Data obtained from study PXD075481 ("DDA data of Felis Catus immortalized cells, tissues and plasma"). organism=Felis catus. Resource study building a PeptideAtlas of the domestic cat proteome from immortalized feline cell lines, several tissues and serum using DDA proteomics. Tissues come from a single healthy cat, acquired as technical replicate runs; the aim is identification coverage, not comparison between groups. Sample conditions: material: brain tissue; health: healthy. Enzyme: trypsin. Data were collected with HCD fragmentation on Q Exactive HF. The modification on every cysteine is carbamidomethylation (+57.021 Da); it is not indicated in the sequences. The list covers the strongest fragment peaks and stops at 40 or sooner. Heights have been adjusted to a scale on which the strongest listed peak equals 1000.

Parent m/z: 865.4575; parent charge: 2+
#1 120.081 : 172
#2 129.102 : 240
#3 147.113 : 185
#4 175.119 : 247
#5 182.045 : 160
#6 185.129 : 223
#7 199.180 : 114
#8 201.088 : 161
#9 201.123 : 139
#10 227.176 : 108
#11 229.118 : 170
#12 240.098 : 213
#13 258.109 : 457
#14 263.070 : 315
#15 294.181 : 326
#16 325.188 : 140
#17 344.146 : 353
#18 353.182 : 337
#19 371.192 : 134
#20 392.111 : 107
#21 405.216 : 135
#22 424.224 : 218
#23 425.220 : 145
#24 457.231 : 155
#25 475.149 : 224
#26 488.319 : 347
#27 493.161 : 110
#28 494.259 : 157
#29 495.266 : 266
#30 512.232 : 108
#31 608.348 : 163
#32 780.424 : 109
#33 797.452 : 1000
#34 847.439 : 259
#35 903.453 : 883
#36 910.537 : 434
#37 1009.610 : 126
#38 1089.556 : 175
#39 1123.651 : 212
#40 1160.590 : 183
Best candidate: DLDLLASVPSPSSSVSR (90%)
Modifications: none
Elemental formula: C73H124N20O28
Monoisotopic mass: 1728.8894 Da
Intensity explained: 25%
Bonds covered: 7 of 16
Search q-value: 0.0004
Protein: Arf-GAP domain-containing protein (SMAP2, A0ABI8ABZ7)
Position in protein: 210-226
Taxon: Felis catus
Neutral mass: 1728.900 Da
Order taken from the database: D1-L2, S7-V8, P9-S16
Assigned peaks: y1 = 175.119; a2 = 201.123; b2 = 229.118; b3 = 344.146; internal SVPS = 371.192; b4 = 457.231; y9 = 903.453; y11 = 1089.556; y12 = 1160.590
Apparently also in the isolation window: DM(+15.99)ETLNVLPPDVLTR/2 at m/z 864.95, with b2 = 263.070; b3 = 392.111; y4 = 488.319; b4 = 493.161; y7 = 797.452; y8 = 910.537; y9 = 1009.610; y10 = 1123.651